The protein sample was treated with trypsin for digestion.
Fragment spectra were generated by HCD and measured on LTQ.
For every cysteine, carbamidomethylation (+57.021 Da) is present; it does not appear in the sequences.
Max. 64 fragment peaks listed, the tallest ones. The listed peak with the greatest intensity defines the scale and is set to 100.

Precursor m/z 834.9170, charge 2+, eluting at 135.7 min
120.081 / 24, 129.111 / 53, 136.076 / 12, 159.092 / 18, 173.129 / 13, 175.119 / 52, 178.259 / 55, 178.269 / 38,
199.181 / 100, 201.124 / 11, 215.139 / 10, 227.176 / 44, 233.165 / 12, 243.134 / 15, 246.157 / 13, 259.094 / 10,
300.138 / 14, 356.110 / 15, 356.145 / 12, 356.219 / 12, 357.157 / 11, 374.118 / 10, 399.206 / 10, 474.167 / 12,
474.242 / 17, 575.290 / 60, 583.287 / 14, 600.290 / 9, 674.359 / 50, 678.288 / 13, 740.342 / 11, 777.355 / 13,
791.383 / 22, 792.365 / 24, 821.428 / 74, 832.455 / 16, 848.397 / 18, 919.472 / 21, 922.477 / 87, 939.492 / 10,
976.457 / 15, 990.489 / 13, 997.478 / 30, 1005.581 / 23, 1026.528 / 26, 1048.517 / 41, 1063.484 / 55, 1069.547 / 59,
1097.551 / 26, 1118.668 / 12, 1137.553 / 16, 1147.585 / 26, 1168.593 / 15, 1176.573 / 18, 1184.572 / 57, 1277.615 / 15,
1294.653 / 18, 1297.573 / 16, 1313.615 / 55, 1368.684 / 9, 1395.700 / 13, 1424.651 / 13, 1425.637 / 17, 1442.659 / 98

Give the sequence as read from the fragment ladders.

Precursor: m/z 834.9170; charge: 2+; neutral mass: 1667.819 Da.

From the C-terminus, the y series, with water plus one proton (19.018) as its origin:
y1 175.119: +156.101 = R
y2 246.157: +71.038 = A
y4 474.242: +228.085 = a gap (could be M + P, or N + N, in either order)
y5 575.290: +101.048 = T
y6 674.359: +99.069 = V
y7 821.428: +147.069 = F
y8 922.477: +101.049 = T
y9 1069.547: +147.070 = F
y10 1184.572: +115.025 = D
y11 1313.615: +129.043 = E
y12 1442.659: +129.044 = E
From the last y ion to the whole peptide (MH+): 226.17 = maybe L/I + L/I

From the N-terminus, the b series, with one proton (1.007) as its origin:
b2 227.176: +226.169 = maybe L/I + L/I
b3 356.219: +129.043 = E
b5 600.290: +244.071 = a gap (could be D + E, or M(+15.99) + P, in either order)

Sequence with mass gaps: {226.169}EEDFTFVT{228.085}AR.

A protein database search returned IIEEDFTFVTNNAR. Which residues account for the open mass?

226.169 Da is II, whose residues add up to 226.168.
228.085 Da is NN, whose residues add up to 228.086.
Peptide mass: 1667.816 Da (calculated).

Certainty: 0.99
Peak identities: a2 199.181 | y12 1442.659 | y8 922.477 | y7 821.428 | y5 575.290 | y9 1069.547 | y10 1184.572 | y11 1313.615 | y1 175.119 | y6 674.359 | b2 227.176 | imm(F) 120.081 | y4 474.242 | y12-NH3 1425.637 | internal EED-H2O 356.110 | internal IE 243.134 | internal VT-CO 173.129 | y2 246.157 | y12-H2O 1424.651 | b3 356.219 | internal VT 201.124 | internal IE-CO 215.139 | internal EE 259.094 | internal EED 374.118 | b5 600.290